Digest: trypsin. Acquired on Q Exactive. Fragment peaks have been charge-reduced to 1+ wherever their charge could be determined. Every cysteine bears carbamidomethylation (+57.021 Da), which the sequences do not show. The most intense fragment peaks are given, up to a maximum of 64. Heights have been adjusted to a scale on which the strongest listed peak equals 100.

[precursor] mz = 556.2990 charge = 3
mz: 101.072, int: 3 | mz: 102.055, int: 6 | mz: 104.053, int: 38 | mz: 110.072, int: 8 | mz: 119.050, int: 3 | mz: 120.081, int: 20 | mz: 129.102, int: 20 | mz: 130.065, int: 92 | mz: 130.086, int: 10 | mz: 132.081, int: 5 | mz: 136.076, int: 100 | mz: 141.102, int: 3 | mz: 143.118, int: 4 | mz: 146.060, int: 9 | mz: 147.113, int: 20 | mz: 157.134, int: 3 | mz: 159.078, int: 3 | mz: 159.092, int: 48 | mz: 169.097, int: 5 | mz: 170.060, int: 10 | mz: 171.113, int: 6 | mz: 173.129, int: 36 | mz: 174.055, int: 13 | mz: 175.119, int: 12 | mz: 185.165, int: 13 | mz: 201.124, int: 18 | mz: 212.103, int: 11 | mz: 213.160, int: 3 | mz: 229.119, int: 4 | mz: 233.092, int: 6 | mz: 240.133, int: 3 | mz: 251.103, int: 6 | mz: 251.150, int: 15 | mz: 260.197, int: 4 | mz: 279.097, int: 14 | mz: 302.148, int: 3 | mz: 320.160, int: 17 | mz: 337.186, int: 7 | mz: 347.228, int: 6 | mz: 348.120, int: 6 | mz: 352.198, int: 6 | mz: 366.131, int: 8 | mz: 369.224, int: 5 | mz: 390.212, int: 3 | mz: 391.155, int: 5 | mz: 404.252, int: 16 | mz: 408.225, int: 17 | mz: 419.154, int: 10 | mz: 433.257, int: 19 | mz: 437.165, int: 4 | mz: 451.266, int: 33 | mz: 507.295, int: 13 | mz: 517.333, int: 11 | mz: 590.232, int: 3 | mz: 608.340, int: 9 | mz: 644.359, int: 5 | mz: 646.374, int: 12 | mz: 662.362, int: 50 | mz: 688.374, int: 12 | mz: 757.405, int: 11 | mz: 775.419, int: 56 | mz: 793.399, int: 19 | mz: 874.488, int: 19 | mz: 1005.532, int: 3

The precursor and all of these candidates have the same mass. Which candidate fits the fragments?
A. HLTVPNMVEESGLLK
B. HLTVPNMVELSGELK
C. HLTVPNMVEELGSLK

C, that is, HLTVPNMVEELGSLK.

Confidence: 0.99
Peak identities: 102.055 immonium E, 104.053 immonium M, 110.072 immonium H, 129.102 y1-H2O, 130.086 y1-NH3, 147.113 y1, 251.150 b2, 260.197 y2, 347.228 y3, 352.198 b3, 404.252 y4, 433.257 b4-H2O, 451.266 b4, 517.333 y5, 644.359 b6-H2O, 646.374 y6, 662.362 b6, 757.405 y7-H2O, 775.419 y7, 793.399 b7, 874.488 y8, 1005.532 y9